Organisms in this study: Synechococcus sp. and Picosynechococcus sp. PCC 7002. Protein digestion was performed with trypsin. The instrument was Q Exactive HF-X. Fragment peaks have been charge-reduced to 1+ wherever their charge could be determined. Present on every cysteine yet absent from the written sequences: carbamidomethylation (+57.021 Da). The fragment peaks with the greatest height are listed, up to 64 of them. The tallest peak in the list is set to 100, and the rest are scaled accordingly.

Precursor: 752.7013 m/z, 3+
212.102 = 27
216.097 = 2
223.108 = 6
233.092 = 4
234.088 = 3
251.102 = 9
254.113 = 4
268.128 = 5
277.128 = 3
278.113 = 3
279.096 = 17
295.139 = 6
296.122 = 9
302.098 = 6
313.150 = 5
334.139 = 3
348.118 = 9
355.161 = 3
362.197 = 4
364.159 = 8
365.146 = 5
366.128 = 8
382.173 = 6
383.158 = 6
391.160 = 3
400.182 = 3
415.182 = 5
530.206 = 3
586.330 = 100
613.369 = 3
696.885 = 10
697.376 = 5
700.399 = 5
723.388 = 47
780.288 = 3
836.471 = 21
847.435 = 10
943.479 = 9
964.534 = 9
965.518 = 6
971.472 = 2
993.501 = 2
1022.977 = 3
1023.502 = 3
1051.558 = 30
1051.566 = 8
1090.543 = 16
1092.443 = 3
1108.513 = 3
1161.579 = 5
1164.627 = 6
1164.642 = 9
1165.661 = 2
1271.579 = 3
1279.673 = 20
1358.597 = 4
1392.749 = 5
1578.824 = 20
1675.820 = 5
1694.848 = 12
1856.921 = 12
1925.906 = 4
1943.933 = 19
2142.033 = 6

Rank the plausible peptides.
NPTSYDGELDLSQLHPNTVR
Confidence in the match: very high
Lower-ranked matches: none

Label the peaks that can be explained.
b2: 212.102
int. SQ: 216.097
int. SY-CO: 223.108
int. SY-H2O: 233.092
int. SY: 251.102
int. YD: 279.096
b3-H2O: 295.139
b3-NH3: 296.122
int. DGE: 302.098
b3: 313.150
int. SYD-H2O: 348.118
y6(2+): 362.197
int. SYD: 366.128
b4-H2O: 382.173
b4-NH3: 383.158
b4: 400.182
int. DGEL: 415.182
y5: 586.330
y12(2+): 696.885
y6: 723.388
y7: 836.471
y15(2+): 847.435
y8: 964.534
y9: 1051.566
b10: 1092.443
y10: 1164.642
y11: 1279.673
y12: 1392.749
y14: 1578.824
y15-H2O: 1675.820
y16: 1856.921
y17-H2O: 1925.906
y17: 1943.933
y19: 2142.033

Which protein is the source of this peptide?
Photosystem II extrinsic protein V (psbV, Q55210, Picosynechococcus sp.), residues 111 to 130.

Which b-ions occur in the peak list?
b2, b3, b4 and b10.

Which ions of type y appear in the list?
y5, y6, y7, y8, y9, y10, y11, y12, y14, y15, y16, y17 and y19.